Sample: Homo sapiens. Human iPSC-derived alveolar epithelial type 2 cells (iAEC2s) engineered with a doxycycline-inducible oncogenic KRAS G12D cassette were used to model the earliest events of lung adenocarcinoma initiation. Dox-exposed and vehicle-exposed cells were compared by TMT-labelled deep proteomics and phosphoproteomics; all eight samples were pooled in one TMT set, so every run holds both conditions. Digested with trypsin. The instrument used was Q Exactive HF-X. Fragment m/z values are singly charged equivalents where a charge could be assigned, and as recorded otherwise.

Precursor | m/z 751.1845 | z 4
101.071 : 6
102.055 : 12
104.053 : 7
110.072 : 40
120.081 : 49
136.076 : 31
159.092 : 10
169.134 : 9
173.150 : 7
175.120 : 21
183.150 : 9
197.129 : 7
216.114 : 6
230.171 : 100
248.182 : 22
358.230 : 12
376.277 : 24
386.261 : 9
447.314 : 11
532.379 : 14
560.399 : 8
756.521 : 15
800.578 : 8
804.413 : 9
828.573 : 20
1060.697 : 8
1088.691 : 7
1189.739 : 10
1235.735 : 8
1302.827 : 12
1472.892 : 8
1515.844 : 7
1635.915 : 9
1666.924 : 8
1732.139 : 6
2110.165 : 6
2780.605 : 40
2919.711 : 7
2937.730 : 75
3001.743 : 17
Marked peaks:
175.120,y1 +R
532.379,y2 +K(+229.16)
1235.735,y8
358.230,b1 +(+229.16)-Q
828.573,b3 +IK(+229.16)
1088.691,b5 +PY
1189.739,b6 +T
1302.827,b7 +L
1635.915,y12-CH4SO
2110.165,y16-CH4SO
800.578,a3
1060.697,a5
3001.743,precursor
101.071,immonium Q
102.055,immonium E
104.053,immonium M
136.076,immonium Y
230.171,intact tag
Peptide matches:
- (+229.16)-QIK(+229.16)PYTLMSM(+15.99)VANLLYEK(+229.16)R: 0.50
- (+229.16)-QIK(+229.16)PYTLM(+15.99)SMVANLLYEK(+229.16)R: 0.40
The fragments leave the site open.
Taxon: Homo sapiens
Precursor neutral mass: 3000.709 Da